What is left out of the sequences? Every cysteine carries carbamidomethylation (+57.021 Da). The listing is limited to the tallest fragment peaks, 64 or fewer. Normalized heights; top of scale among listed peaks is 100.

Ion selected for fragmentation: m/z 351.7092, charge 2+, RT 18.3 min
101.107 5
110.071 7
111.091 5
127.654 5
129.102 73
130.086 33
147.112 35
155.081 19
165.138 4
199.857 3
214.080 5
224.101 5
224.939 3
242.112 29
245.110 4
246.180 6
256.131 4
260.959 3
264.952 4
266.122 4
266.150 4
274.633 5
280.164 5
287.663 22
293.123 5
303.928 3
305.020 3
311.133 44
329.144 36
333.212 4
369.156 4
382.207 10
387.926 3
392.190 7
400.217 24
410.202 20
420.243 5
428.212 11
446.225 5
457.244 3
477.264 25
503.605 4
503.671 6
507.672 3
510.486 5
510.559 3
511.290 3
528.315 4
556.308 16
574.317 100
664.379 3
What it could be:
1. KPGSSVK | 99%
Error: -4.8 ppm
Backbone bonds with an ion: 6 of 6
Residues whose order the peaks leave open: none
Fragment assignments: 574.317 = y6 | 129.102 = y1-H2O | 329.144 = PGSS internal | 147.112 = y1 | 130.086 = y1-NH3 | 242.112 = PGS internal | 477.264 = y5 | 287.663 = y6++ | 556.308 = b6 | 428.212 = PGSSV internal | 246.180 = y2 | 224.101 = PGS-H2O internal | 420.243 = y4 | 101.107 = a1 | 528.315 = a6 | 333.212 = y3 | 266.150 = b3-NH3

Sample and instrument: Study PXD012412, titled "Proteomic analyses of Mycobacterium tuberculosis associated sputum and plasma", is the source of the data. The study covers Mycobacterium tuberculosis and Homo sapiens. Experimental condition: extract: FASP tryptic digest. The digestion used trypsin. Acquired on Q Exactive with HCD.